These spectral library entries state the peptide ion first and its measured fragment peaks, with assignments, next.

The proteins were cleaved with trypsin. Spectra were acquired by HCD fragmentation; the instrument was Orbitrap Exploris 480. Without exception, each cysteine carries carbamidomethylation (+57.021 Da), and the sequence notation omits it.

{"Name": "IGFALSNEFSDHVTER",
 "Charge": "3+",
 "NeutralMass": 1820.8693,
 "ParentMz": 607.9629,
 "MZ": [101.0709,102.0548,110.0712,120.0807,129.1021,130.0861,147.1127,157.1335,166.0615,171.1126,173.1282,175.1188,177.1019,181.1080,185.1282,191.1175,192.0764,200.1389,201.1231,202.0824,205.0964,209.1029,219.1130,219.1484,228.1340,260.1969,276.1337,318.1809,331.1247,356.1711,361.2260,389.2183,405.2010,504.2757,559.3483,589.3282,605.3027,615.3459,617.2785,641.3361,660.7933,672.4285,717.3323,718.3669,724.8550,725.3496,728.4342,752.8549,756.3611,798.4353,807.4343,843.3918,854.9014,855.4037,875.4655,975.5097,988.5422,990.4639,1028.5364,1052.5707,1115.5514,1119.5151,1233.5537,1320.5792],
 "rel": [6,7,18,100,18,11,26,7,7,19,10,11,6,15,8,10,15,15,10,8,10,64,11,13,7,7,26,11,6,19,6,9,11,10,6,6,6,8,9,15,21,7,16,9,6,8,7,12,9,6,8,23,10,13,7,7,10,24,7,10,7,10,8,12],
 "annotation": ["","E immonium","H immonium","F immonium","","","","int. AL-28","","b2","int. LS-28","y1","int. GF-28","","int. AL","int. FA-28","","","int. LS","int. SN","int. GF","","int. FA","","","","int. GFA","b3","int. SNE","","a4","b4","","y4","","b6","","","y10^2","y5","y11^2","","y12^2","","","","","y13^2","y6","","","y7","y15^2","y15^2 iso1","","","","y8","","","","y9","y10","y11"]}
Reliability: 0.99

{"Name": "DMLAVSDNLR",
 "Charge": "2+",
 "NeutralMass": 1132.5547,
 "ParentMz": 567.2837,
 "MZ": [120.0807,126.0552,127.0869,129.1022,136.0761,145.0976,154.0503,155.0816,157.1339,171.0764,175.1187,183.1493,185.1285,189.0869,198.0870,217.0815,219.0800,221.0768,228.1337,233.1642,247.0745,249.0706,268.1657,274.1028,359.2404,360.1583,360.2428,362.1584,397.1578,402.2462,415.1667,431.1953,474.2660,475.2717,517.2697,518.2726,547.3192,587.3558,588.3550,589.3572,604.3048,605.3068,694.3968,701.4386,702.4404,703.3574,704.3734,742.4120,772.4788,773.4786,774.4045,775.4119,809.4154,860.5083,861.5062,874.4407,887.4894,888.4972,908.4865,916.5250,917.5342,918.5344,1045.4231,1061.5029],
 "rel": [42,6,8,18,6,6,11,11,16,48,23,8,16,58,7,43,91,9,17,20,95,11,6,11,9,43,10,7,6,14,7,15,7,10,8,8,6,13,26,31,54,63,11,19,20,39,75,9,12,15,51,100,16,8,14,6,15,43,12,19,44,82,9,7],
 "annotation": ["","","","","","","","","","","y1","","","","","","a2","","","","b2","","","","","b3","","","","y3","","b4","","","y4","","","","","","y5","","","","","","","","","","y7","","","","","","y8","","","","","","",""]}
Reliability: 0.99

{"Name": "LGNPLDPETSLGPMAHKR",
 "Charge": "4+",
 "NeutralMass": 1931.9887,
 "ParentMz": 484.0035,
 "MZ": [102.0548,110.0711,120.0806,129.1019,147.1129,155.0816,157.1331,161.0920,171.1125,173.1282,175.1187,183.1486,185.1312,185.1644,189.0862,199.1071,199.1789,201.1240,213.0855,213.1594,227.1022,228.1342,234.1521,249.6730,285.1551,326.1705,365.1823,370.2046,371.1979,382.2076,398.7150,440.2730,441.9005,442.2253,455.2565,478.2690,495.2908,498.3382,498.7726,499.2663,511.3116,513.2641,549.2968,593.2872,604.8154,605.3194,610.3171,613.8187,619.8635,626.3546,642.3488,644.3379,653.3428,662.3435,669.3967,719.8558,739.4086,740.4492,778.4104,796.4216,836.4166,854.3558,909.5027,996.5339],
 "rel": [38,12,32,19,15,14,16,15,21,23,39,16,12,67,19,24,14,17,11,20,38,18,28,16,45,56,24,38,11,31,79,18,16,14,35,15,15,39,40,14,24,16,60,11,14,16,50,16,100,12,13,13,33,45,42,12,43,18,12,66,12,13,14,11],
 "annotation": ["E immonium","H immonium","","","","int. GP","","int. TS-28","b2","int. SL-28","y1","","","","int. TS","int. PE-28","","int. SL","int. DP","","int. PE","","","","b3","int. PLD","b4-17","y6^2","","b4","y7^2","y3","y12^3","","y8^2","b5-17","b5","","y9^2","","y4","","y10^2","b6-17","y11-18^2","y11-18^2 iso1","b6","y11^2","","","y5","","y12-18^2","y12^2","","y13^2","y6","","","y7","b8","","y8","y9"]}
Reliability: 0.99